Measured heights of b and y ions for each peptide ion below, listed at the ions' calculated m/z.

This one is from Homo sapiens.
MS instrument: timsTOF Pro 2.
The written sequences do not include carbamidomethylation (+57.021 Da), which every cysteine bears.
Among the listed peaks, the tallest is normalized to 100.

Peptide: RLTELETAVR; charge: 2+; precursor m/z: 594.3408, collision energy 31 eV
345.224	96	y3
446.272	26	y4
500.283	13	b4
575.315	78	y5
613.367	75	b5
688.399	55	y6
742.409	55	b6
817.441	13	y7
914.494	100	b8
918.489	63	y8
1013.563	82	b9
1031.573	18	y9

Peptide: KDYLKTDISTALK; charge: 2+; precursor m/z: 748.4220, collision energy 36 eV
260.197	21	y2
407.193	22	b3
519.314	28	y5
520.277	18	b4
632.398	20	y6
648.372	30	b5
747.425	14	y7
749.419	100	b6
848.472	34	y8
864.446	21	b7
976.567	21	y9
977.530	27	b8
1089.651	18	y10
1165.610	19	b10
1236.647	27	b11
1349.731	10	b12

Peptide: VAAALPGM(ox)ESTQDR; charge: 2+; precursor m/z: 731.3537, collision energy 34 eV
242.150	17	b3
313.187	21	b4
426.271	68	b5
519.252	19	y4
523.324	6	b6
580.345	20	b7
606.284	19	y5
727.381	14	b8
735.327	19	y6
856.423	10	b9
882.362	3	y7
939.384	5	y8
943.455	9	b10
1036.436	100	y9
1044.503	9	b11
1149.521	10	y10
1172.562	7	b12
1220.558	9	y11
1291.595	2	y12

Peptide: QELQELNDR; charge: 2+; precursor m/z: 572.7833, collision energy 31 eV
258.108	14	b2
290.146	6	y2
371.193	15	b3
404.189	28	y3
499.251	3	b4
517.273	55	y4
628.294	6	b5
646.315	100	y5
741.378	1	b6
774.374	81	y6
855.421	1	b7
887.458	80	y7
970.448	1	b8
1016.501	13	y8